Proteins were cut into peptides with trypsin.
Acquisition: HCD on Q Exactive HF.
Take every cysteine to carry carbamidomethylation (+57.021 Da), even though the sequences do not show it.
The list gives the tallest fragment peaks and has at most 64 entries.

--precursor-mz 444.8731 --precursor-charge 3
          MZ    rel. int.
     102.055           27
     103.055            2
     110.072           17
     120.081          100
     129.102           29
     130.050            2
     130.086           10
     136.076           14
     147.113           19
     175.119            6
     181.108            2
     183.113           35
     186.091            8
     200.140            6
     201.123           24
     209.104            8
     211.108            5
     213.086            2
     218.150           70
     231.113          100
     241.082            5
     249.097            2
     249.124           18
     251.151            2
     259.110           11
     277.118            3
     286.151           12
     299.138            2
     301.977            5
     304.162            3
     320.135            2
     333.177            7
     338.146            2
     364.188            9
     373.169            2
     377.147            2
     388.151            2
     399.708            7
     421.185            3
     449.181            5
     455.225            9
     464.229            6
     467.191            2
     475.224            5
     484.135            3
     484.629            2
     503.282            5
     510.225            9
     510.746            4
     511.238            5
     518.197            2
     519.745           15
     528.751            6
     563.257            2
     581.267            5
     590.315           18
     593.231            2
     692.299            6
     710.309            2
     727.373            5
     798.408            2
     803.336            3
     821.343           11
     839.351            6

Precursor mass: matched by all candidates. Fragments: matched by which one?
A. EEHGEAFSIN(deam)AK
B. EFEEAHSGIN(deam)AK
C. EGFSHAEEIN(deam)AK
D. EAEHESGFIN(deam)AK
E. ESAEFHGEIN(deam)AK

Answer: B

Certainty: 99%
Fragment annotation: 102.06: a(1), 110.07: Imm-H, 120.08: Imm-F, 129.10: y(1)-H2O, 130.09: y(1)-NH3, 147.11: y(1), 181.11: int(AH-CO), 200.14: y(2)-H2O, 201.12: y(2)-NH3, 209.10: int(AH), 218.15: y(2), 249.12: a(2), 259.11: b(2)-H2O, 277.12: b(2), 320.14: int(EAH-H2O), 333.18: y(3), 338.15: int(EAH), 364.19: y(7) 2+, 373.17: int(SGIN(deam)), 388.15: b(3)-H2O, 399.71: y(8) 2+, 455.23: y(9)-H2O 2+, 464.23: y(9) 2+, 467.19: int(EEAH), 503.28: y(5), 519.75: y(10)-H2O 2+, 528.75: y(10) 2+, 590.32: y(6), 727.37: y(7), 798.41: y(8)